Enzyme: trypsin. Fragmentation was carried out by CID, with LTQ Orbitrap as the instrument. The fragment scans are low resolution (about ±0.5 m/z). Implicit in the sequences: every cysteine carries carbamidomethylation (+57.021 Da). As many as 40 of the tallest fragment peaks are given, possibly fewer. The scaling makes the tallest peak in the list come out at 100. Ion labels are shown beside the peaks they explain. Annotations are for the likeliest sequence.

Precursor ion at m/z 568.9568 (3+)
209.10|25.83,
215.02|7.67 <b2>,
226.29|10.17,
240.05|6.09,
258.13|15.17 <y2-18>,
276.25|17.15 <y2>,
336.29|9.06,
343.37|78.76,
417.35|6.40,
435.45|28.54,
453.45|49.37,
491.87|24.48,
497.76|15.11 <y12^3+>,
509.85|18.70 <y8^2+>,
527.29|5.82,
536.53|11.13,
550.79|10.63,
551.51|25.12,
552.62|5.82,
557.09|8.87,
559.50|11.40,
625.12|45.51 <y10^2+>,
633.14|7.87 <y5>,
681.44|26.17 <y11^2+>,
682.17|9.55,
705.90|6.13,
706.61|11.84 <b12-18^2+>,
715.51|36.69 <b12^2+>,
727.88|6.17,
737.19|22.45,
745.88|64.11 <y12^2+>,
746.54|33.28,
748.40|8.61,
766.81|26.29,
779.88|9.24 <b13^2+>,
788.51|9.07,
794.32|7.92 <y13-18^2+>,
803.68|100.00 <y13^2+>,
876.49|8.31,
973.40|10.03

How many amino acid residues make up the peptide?
Length: 14 residues.

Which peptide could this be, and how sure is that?
VDELTEKEKEVEEK
Reliability: very strong, 99%

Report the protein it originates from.
Serine--tRNA ligase (serS, A0A136WHW6, Anaerotignum neopropionicum), residues 87 to 100.